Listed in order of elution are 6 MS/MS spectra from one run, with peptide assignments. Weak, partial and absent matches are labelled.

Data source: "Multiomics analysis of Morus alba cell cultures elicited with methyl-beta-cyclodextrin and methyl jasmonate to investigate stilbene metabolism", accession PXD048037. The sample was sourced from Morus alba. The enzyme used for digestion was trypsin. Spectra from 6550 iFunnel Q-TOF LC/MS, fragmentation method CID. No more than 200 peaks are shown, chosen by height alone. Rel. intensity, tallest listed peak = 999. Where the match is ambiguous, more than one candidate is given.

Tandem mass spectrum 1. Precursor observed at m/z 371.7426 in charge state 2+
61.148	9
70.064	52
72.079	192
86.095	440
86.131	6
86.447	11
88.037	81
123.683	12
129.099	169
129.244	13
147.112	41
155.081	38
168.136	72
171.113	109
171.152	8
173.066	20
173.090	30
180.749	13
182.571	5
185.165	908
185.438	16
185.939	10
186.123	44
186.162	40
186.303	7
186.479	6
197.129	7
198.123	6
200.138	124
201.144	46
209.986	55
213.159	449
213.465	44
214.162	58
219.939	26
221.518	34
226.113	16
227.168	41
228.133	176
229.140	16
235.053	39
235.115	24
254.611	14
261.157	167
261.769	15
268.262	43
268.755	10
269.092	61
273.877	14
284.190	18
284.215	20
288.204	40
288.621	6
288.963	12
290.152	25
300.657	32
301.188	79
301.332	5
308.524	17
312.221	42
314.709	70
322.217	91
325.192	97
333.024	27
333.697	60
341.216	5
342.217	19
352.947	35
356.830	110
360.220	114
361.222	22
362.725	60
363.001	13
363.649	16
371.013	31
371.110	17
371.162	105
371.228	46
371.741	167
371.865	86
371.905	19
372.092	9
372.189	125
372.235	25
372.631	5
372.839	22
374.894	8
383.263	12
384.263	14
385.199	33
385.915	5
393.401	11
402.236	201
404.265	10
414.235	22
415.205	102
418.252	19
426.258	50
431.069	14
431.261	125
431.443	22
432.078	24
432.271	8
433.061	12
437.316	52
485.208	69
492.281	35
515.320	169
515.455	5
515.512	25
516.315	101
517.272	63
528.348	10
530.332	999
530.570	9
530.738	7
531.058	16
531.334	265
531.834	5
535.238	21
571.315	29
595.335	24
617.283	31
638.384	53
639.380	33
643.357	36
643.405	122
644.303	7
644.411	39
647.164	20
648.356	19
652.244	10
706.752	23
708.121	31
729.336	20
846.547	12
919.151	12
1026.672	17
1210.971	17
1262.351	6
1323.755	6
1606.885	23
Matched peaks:
mz,ion
147.112,y1
261.157,y2
360.220,y3
431.261,y4
530.332,y5
643.405,y6
213.159,b2
312.221,b3
383.263,b4
414.235,y4-NH3
185.165,a2
371.741,precursor²⁺
171.113,VA internal
72.079,imm. V
86.095,imm. L/I
214.162,b2+i
361.222,y3+i
644.411,y6+i
Potential peptides:
  VIVAVNK, probability 0.90

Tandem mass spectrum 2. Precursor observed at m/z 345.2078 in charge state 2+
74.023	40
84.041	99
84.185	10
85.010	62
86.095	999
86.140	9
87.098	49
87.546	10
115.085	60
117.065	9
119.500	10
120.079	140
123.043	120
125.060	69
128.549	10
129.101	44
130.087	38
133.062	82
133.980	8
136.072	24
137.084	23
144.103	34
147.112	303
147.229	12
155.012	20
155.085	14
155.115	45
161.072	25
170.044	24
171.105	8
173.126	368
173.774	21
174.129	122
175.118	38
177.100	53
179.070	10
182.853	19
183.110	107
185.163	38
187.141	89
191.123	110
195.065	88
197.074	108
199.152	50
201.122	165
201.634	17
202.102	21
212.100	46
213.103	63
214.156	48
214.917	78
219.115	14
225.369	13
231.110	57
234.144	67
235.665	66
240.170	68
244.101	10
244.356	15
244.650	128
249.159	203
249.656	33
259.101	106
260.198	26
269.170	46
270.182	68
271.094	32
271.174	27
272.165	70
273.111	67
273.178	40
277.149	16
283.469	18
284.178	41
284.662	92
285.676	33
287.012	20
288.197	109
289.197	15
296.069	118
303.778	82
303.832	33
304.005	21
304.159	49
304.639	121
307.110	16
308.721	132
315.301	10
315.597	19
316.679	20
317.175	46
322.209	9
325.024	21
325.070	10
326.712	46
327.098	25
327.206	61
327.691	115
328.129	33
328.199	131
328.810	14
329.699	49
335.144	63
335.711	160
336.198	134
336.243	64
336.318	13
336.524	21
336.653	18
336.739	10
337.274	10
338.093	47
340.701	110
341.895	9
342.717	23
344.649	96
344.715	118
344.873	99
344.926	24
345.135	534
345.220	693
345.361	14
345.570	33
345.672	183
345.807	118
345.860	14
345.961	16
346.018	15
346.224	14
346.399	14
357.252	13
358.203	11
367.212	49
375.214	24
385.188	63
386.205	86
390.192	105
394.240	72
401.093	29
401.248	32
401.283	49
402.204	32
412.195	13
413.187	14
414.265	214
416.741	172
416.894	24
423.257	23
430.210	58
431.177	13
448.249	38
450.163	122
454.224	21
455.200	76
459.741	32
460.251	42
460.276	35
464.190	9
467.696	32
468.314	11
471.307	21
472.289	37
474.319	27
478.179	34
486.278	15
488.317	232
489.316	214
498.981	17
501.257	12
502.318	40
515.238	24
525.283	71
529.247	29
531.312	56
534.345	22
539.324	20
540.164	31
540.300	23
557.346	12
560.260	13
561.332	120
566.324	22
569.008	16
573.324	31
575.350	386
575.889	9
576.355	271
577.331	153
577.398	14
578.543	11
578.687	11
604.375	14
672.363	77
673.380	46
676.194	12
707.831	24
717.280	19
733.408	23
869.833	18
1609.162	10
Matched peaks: none made
Potential peptides: no peptide assigned

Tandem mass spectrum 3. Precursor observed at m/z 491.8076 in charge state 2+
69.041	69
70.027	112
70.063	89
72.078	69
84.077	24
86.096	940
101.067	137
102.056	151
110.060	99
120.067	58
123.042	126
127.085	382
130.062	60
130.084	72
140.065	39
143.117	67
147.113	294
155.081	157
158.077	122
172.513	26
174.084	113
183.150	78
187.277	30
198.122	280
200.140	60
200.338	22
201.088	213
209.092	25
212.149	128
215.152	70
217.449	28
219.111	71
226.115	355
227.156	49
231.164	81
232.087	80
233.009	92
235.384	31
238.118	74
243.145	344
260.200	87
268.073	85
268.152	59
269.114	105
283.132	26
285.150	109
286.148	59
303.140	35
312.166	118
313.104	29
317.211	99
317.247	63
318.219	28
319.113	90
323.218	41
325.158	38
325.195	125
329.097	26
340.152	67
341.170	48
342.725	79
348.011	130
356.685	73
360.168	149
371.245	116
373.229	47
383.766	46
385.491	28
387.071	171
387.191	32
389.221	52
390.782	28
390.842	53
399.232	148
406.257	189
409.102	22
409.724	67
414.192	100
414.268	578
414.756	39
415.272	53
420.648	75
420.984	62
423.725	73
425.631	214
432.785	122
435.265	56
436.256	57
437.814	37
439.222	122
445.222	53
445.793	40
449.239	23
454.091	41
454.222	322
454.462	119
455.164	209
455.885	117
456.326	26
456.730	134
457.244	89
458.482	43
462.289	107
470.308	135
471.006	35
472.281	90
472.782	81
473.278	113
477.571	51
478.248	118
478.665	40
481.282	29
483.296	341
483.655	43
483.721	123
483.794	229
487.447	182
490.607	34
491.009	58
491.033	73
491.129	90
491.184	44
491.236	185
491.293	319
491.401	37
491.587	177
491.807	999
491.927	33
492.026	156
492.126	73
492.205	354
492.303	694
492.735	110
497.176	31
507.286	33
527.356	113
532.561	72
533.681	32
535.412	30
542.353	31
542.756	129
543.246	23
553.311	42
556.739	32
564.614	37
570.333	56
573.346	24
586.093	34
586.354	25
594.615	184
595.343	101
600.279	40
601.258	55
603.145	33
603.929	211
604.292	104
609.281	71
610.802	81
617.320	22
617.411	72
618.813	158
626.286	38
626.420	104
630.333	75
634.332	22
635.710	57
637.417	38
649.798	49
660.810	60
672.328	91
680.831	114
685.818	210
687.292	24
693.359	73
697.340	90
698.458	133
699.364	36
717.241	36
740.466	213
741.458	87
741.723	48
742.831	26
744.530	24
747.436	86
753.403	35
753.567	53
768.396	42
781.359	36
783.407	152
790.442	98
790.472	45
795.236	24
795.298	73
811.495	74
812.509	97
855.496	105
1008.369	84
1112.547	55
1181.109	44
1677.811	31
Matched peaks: none made
Potential peptides: none found

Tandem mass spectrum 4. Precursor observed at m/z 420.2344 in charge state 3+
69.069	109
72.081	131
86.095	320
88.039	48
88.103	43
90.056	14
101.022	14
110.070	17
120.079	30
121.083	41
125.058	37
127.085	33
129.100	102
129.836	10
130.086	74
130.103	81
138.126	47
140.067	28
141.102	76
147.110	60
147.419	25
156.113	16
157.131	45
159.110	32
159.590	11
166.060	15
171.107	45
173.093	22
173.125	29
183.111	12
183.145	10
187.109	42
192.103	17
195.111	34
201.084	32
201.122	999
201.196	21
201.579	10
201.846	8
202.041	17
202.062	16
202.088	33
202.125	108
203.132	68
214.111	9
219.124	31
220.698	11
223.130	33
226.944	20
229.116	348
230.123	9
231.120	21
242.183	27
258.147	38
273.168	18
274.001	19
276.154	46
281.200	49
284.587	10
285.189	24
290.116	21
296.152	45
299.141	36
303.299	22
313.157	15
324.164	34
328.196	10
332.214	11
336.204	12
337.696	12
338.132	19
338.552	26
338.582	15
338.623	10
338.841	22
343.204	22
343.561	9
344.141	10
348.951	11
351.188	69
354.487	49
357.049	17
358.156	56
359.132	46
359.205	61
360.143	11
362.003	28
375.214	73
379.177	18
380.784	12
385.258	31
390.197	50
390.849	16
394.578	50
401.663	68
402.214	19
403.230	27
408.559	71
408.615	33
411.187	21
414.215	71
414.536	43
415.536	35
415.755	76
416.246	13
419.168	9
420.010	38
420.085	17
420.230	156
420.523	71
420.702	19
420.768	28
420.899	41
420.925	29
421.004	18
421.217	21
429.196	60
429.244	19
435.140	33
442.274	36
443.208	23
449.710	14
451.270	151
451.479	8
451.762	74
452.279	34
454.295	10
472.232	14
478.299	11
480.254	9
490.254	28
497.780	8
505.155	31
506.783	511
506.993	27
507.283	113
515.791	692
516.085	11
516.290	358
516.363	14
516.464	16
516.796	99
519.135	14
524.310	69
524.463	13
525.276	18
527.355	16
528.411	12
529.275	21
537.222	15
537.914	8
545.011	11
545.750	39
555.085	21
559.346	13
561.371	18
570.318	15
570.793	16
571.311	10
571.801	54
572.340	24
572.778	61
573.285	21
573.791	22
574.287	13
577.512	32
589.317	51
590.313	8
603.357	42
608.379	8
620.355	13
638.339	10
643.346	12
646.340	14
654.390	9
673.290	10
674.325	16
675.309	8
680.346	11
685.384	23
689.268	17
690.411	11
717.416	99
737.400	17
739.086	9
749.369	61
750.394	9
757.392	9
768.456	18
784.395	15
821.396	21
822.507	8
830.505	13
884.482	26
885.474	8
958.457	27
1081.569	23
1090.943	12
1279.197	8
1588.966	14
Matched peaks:
mz,ion
717.416,y5
359.205,y5²⁺
830.505,y6
415.755,y6²⁺
451.270,y7²⁺
515.791,y8²⁺
229.116,b2
358.156,b3
429.196,b4
442.274,y7-H2O²⁺
506.783,y8-H2O²⁺
411.187,b4-H2O
201.122,a2
420.230,precursor³⁺
173.093,EA-CO internal
201.084,EA internal
86.095,imm. L/I
88.039,imm. D
507.283,y8-H2O²⁺+i
516.290,y8²⁺+i
516.796,y8²⁺+2i
Potential peptides:
  LDEALRSWLR, probability 0.30
  none of these, probability 0.70

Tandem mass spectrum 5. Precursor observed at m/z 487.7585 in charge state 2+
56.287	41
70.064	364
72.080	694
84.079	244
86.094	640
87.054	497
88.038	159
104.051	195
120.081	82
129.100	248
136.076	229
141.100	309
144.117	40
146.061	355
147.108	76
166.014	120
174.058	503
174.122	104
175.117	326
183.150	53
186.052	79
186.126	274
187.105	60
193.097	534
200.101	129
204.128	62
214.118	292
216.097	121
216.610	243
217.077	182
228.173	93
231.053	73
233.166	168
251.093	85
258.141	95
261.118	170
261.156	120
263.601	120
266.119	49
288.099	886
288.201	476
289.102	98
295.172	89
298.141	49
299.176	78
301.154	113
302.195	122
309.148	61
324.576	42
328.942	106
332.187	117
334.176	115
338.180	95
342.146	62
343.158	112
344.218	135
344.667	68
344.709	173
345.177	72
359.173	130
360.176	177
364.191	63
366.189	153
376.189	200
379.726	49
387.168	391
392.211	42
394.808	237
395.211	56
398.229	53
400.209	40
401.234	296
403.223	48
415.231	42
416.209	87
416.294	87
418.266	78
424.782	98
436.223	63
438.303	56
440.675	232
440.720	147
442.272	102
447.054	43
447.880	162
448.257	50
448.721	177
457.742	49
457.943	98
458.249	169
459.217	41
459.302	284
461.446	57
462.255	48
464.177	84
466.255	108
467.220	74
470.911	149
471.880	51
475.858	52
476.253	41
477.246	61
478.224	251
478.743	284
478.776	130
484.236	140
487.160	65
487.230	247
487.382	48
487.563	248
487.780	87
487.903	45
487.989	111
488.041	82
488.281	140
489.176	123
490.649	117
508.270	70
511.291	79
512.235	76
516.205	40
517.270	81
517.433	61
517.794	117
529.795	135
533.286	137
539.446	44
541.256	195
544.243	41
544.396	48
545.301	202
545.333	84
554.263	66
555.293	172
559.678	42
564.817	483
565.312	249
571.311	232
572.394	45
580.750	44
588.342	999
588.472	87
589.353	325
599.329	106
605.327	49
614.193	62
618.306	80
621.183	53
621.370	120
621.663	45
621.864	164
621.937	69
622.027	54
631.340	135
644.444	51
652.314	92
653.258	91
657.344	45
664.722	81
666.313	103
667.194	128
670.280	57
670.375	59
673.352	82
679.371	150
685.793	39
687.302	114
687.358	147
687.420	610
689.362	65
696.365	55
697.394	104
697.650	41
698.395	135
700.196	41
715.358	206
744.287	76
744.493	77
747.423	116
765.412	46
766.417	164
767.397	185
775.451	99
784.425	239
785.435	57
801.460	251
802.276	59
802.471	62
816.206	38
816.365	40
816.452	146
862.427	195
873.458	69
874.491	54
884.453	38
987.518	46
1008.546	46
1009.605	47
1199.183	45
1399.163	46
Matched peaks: none made
Potential peptides: unidentified

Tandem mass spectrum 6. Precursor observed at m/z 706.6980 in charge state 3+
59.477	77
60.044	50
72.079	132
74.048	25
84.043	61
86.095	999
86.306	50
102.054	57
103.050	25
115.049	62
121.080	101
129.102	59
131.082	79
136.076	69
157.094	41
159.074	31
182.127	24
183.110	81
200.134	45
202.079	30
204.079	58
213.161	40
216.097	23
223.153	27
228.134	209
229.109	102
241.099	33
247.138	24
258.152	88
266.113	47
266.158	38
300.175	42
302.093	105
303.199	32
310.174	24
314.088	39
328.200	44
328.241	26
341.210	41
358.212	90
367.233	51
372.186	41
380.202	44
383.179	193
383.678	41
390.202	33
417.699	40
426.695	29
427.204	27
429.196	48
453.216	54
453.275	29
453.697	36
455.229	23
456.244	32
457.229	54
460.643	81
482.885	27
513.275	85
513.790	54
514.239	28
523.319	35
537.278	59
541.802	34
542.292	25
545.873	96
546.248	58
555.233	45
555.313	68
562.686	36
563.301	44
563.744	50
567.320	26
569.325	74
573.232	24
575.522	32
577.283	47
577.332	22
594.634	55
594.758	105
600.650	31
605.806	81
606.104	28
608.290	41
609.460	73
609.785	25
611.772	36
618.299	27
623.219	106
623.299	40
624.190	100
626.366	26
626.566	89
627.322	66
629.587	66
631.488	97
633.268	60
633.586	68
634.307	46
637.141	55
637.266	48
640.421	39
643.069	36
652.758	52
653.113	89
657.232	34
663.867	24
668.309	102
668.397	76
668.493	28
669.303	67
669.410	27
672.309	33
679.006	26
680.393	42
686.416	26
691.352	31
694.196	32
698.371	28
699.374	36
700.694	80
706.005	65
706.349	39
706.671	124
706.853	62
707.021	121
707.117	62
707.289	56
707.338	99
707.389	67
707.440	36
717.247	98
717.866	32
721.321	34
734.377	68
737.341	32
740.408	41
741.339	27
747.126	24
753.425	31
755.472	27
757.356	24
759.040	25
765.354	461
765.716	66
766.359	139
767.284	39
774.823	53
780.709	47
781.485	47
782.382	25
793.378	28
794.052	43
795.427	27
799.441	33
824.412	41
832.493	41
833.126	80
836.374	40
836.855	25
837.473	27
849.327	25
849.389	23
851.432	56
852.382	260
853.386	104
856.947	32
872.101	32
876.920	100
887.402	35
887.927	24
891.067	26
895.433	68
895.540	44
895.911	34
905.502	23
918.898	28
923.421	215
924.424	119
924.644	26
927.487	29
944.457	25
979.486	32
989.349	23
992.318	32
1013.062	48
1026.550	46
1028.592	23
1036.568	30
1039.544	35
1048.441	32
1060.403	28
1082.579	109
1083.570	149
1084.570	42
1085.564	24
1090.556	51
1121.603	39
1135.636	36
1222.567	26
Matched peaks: none made
Potential peptides: no confident match